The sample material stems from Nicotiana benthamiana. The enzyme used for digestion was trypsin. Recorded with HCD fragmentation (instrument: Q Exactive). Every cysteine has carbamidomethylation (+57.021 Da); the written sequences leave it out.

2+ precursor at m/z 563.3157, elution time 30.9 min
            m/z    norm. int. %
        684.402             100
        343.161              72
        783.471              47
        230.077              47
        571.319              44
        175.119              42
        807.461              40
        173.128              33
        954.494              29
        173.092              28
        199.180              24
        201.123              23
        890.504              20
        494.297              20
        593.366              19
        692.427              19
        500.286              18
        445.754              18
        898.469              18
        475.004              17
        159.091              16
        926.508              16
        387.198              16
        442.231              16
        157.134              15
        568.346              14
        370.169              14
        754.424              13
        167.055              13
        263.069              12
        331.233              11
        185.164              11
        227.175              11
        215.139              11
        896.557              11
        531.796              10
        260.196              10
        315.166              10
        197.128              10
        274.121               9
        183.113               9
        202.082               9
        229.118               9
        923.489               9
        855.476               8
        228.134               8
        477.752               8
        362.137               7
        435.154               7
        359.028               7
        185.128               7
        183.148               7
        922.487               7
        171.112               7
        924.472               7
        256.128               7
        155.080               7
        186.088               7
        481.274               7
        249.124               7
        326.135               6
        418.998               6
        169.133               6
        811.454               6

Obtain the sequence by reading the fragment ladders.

Neutral mass 1124.617 Da (precursor m/z 563.3157, 2+).

y ladder (C-terminus first), start = water + proton (19.018):
y1 175.119: +156.101 = R
y3 387.198: +212.079 = possibly D + P
y4 500.286: +113.088 = L/I
y5 571.319: +71.033 = A
y6 684.402: +113.083 = L/I
y7 783.471: +99.069 = V
y8 896.557: +113.086 = L/I
The whole peptide (MH+) lies 229.07 above the last y ion, matching possibly D + N

Reading the b ions from the N-terminus, with a proton (1.007) as the start:
b2 230.077: +229.070 = possibly D + N
b3 343.161: +113.084 = L/I
b4 442.231: +99.070 = V

The steps fix [229.070]LVLAL[212.079]R, where a mass stands for residues that they leave open. Each L may be isoleucine.

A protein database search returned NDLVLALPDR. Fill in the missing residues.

The gap of 229.070 is ND, calculated 229.070.
The gap of 212.079 is PD, calculated 212.080.
Whole peptide: calculated 1124.619 Da, measured 1124.617.

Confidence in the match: near certain
Assignments: 684.40 is y6, 343.16 is b3, 783.47 is y7, 230.08 is b2, 571.32 is y5, 175.12 is y1, 201.12 is internal DL-CO, 500.29 is y4, 387.20 is y3, 442.23 is b4, 157.13 is internal LA-CO, 370.17 is y3-NH3, 896.56 is y8, 315.17 is a3, 202.08 is a2, 229.12 is internal DL, 185.13 is internal LA, 326.14 is b3-NH3